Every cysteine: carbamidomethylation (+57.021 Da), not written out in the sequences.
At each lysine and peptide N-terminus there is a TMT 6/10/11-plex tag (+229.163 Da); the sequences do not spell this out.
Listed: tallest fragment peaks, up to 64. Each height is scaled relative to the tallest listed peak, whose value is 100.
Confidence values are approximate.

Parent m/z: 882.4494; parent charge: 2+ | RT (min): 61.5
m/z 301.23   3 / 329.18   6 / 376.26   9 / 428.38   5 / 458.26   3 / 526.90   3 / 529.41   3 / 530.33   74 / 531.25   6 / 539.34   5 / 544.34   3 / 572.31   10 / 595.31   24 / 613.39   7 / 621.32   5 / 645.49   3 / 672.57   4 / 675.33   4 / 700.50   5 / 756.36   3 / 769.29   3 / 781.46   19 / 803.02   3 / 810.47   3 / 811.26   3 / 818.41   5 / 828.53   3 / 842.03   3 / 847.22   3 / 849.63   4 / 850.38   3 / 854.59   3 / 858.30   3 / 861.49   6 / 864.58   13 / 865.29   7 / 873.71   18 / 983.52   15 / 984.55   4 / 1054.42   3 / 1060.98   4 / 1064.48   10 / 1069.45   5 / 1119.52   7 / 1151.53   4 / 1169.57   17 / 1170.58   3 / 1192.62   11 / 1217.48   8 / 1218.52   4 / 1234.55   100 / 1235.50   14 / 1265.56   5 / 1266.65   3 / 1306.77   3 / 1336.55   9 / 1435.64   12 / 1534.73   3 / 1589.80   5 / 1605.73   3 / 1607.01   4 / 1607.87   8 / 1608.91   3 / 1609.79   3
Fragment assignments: 1234.55 (b9), 530.33 (y3), 873.71 (p-H2O 2+), 1235.50 (b9 13C), 1192.62 (y9), 572.31 (b3), 376.26 (y1), 1217.48 (b9-NH3), 1119.52 (b8), 861.49 (y6), 531.25 (y3 13C), 1218.52 (b9-NH3 13C), 544.34 (a3), 1306.77 (y10), 645.49 (y4), 458.26 (b2)
Best match: NNNPSFSEDPGK, probability 99%
Modifications: only the fixed ones; Molecular formula: C70[13C]8H120N18[15N]2O26; Calculated monoisotopic mass: 1762.8892 Da; Precursor mass error: -2.8 ppm; Bond coverage: 6 of 11; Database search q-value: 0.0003; Measured neutral mass: 1762.884 Da; Order not shown by the fragments: N1-N2, P4-F6, S7-E8, P10-G11

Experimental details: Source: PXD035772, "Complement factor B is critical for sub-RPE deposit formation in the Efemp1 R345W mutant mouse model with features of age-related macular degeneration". Derived from Mus musculus. Protein digestion was performed with trypsin. Fragmentation by CID; spectra measured on Orbitrap Fusion Lumos. MS2 resolution: low (0.5 m/z tolerance).